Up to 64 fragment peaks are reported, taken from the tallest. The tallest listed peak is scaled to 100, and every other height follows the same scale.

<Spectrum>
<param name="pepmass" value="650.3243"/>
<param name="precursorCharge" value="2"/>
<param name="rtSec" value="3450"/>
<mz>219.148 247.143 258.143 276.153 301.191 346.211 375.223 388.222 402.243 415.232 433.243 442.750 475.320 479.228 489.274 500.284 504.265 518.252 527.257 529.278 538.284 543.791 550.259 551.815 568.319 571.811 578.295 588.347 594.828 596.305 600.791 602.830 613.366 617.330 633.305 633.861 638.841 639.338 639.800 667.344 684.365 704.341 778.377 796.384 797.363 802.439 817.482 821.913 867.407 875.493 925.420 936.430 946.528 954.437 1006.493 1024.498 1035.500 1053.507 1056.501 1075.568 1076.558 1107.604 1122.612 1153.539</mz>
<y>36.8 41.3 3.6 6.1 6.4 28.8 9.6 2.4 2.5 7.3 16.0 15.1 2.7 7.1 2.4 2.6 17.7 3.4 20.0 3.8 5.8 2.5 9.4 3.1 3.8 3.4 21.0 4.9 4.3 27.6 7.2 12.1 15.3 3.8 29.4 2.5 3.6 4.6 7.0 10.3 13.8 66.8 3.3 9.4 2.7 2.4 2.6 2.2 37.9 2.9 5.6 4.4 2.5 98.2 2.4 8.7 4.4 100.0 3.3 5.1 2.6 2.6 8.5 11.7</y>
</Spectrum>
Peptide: VFVSYAEEVEK - 0.99
Mods: none; Error: -4.1 ppm; Share of listed intensity explained: 78%; Backbone bonds with an ion: 10 of 10; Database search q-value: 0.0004
Marked peaks: 219.148 is a2, 247.143 is b2, 258.143 is y2-H2O, 276.153 is y2, 346.211 is b3, 375.223 is y3, 415.232 is b4-H2O, 433.243 is b4, 504.265 is y4, 518.252 is y9-H2O++, 527.257 is y9++, 578.295 is b5-H2O, 596.305 is b5, 600.791 is y10++, 633.305 is y5, 667.344 is b6, 704.341 is y6, 778.377 is b7-H2O, 796.384 is b7, 867.407 is y7, 925.420 is b8, 936.430 is y8-H2O, 954.437 is y8, 1006.493 is b9-H2O, 1024.498 is b9, 1035.500 is y9-H2O, 1053.507 is y9, 1153.539 is b10

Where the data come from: enzyme=trypsin. The measurements used LTQ Orbitrap Velos as the mass spectrometer and CID for fragmentation.